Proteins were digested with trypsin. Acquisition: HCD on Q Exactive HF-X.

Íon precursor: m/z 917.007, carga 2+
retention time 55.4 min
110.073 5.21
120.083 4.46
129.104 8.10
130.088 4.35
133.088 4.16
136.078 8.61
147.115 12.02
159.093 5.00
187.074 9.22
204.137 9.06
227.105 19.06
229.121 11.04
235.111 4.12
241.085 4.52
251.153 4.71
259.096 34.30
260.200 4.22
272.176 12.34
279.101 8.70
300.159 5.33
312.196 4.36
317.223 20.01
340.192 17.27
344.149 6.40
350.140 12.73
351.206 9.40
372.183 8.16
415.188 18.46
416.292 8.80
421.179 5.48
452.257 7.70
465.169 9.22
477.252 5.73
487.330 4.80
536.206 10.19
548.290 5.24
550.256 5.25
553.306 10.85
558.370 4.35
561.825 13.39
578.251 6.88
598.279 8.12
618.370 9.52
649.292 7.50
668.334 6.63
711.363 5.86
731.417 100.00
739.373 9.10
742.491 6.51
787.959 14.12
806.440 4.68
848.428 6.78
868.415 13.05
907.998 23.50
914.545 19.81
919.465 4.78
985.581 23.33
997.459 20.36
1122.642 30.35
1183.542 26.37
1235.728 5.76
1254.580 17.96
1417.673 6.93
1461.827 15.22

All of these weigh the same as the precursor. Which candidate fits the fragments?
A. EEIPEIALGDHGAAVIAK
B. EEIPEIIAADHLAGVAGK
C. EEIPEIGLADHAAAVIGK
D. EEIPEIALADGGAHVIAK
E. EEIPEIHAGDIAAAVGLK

E, which is EEIPEIHAGDIAAAVGLK. Matched b and y ions stand at 12 for A, 13 for B, 18 for C, 12 for D and 22 for E.

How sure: 99%
Matched peaks:
110.07 → H immonium
129.10 → y1-H2O
130.09 → y1-NH3
147.12 → y1
227.11 → PE internal
229.12 → DI internal
241.09 → b2-H2O
251.15 → IH internal
259.10 → b2
260.20 → y2
317.22 → y3
340.19 → EIP internal
372.18 → b3
416.29 → y4
477.25 → PEIH internal
487.33 → y5
548.29 → PEIHA internal
553.31 → y12-NH3 2+
558.37 → y6
561.83 → y12 2+
598.28 → b5
618.37 → y13 2+
711.36 → b6
731.42 → y15 2+
742.49 → y8
787.96 → y16 2+
848.43 → b7
908.00 → prec-H2O 2+
914.55 → y10
919.47 → b8
985.58 → y11
1122.64 → y12
1235.73 → y13
1461.83 → y15
Further peaks fit a co-eluting peptide: ADIDYAWEEADTTFGK/2 at m/z 916.42, with b2 187.07, y2 204.14, b3 300.16, y3 351.21, b4 415.19, y4 452.26, b5 578.25, b6 649.29, y6 668.33, y7 739.37, y8 868.42, y9 997.46, y10 1183.54, y11 1254.58